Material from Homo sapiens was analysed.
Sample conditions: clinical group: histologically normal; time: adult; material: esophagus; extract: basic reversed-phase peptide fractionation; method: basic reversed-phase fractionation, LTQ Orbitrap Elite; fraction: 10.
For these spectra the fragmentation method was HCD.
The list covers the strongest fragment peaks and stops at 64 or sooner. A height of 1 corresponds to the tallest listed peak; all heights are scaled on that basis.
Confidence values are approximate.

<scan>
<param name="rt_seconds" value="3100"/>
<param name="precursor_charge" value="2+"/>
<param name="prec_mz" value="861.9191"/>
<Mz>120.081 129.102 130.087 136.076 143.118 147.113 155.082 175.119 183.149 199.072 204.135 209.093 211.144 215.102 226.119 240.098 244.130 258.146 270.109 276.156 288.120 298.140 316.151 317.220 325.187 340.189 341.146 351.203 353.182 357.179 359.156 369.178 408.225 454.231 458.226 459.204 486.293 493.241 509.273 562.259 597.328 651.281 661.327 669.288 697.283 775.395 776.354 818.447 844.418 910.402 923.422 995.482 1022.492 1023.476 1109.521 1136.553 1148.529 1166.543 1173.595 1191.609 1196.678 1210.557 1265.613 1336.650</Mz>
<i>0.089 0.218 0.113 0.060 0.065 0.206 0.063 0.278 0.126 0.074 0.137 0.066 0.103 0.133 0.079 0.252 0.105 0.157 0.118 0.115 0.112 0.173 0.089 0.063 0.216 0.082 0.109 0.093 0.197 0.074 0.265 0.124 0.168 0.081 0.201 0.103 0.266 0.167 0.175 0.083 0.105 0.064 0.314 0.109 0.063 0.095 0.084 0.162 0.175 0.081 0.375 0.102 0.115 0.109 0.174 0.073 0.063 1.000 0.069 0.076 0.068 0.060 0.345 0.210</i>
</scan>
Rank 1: VDTAAVGSVFDVSNADR - confident, 99%
Modified residues: none; Molecular formula: C72H115N21O28; Calculated mass: 1721.8220 Da; Matched intensity: 48%; Protein match: Creatine kinase M-type (CKM, P06732); Position in protein: 325-341; Species: Homo sapiens; Neutral mass: 1721.824 Da
Fragment ions: {"y11+": 1166.54, "y8+": 923.42, "y12+": 1265.61, "y6+": 661.33, "y1+": 175.12, "int DTAA": 359.16, "y13+": 1336.65, "b5+": 458.23, "y10+": 1109.52, "b3-H2O+": 298.14, "b2+": 215.10, "b4-H2O+": 369.18, "int DTA-H2O": 270.11, "y9+": 1022.49, "int DTA": 288.12, "int TAA": 244.13, "b3+": 316.15, "F immonium": 120.08, "y7+": 776.35, "y5+": 562.26, "int TAA-H2O": 226.12, "y11-H2O+": 1148.53}